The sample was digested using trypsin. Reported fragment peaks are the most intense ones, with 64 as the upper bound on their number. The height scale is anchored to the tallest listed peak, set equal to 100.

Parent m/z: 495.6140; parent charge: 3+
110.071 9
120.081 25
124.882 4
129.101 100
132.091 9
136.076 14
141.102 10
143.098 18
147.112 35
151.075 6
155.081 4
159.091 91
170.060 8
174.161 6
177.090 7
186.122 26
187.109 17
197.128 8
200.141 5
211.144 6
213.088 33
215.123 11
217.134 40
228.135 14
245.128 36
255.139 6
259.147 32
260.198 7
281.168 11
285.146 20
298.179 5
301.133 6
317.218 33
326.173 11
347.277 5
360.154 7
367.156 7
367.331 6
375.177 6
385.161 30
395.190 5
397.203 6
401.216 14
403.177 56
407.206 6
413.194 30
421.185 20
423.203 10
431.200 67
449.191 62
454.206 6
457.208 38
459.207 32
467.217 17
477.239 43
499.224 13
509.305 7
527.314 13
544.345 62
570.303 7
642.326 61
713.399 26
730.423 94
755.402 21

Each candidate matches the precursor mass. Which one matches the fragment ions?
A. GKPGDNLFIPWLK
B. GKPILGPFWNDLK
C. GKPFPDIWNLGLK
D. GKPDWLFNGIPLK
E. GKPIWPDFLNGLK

C: GKPFPDIWNLGLK. Matches (b and y ions) = 3 for A, 3 for B, 8 for C, 3 for D and 5 for E.

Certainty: high, 99%
Assignments:
  129.101 y1-H2O
  730.423 y6
  159.091 imm W
  544.345 y5
  642.326 b6
  457.208 internal PFPD
  147.112 y1
  317.218 y3
  186.122 b2
  713.399 y6-NH3
  120.081 imm F
  755.402 b7
  527.314 y5-NH3
  326.173 internal PDI
  360.154 internal FPD
  260.198 y2